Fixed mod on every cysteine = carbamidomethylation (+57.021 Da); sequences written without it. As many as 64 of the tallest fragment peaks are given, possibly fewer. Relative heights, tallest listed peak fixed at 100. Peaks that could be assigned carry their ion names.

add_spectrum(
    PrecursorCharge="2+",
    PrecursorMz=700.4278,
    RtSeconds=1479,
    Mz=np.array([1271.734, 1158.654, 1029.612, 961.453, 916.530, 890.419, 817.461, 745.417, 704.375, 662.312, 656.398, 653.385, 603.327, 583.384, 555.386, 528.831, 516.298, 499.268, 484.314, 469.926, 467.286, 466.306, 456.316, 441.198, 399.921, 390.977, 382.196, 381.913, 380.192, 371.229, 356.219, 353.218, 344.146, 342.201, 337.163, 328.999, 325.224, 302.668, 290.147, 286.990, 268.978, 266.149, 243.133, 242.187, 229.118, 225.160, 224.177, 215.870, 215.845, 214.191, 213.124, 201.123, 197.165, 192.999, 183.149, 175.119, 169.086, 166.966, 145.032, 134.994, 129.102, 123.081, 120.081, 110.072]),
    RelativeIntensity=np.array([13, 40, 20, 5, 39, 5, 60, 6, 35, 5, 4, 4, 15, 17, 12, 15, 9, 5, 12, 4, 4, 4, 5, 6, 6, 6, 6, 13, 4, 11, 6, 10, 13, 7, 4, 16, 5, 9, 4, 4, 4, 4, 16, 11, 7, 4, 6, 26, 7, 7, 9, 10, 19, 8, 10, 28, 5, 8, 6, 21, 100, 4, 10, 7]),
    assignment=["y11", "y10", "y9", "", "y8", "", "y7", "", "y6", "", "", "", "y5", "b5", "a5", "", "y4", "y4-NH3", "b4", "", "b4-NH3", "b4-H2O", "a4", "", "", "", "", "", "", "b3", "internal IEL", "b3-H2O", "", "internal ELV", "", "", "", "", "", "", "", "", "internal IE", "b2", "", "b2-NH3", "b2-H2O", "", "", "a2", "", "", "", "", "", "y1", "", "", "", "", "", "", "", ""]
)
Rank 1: KIELVITSPLMR
Assignment confidence: 0.99
Mass error: +10.1 ppm
Cleavages seen: 9 of 11
Protein's organism: Brachypodium distachyon
Measured neutral mass: 1398.841 Da
Stretches of unproven order: P9-M11

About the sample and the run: The sample material stems from Brachypodium distachyon. Protein cleavage by trypsin. Acquisition: HCD on Q Exactive HF.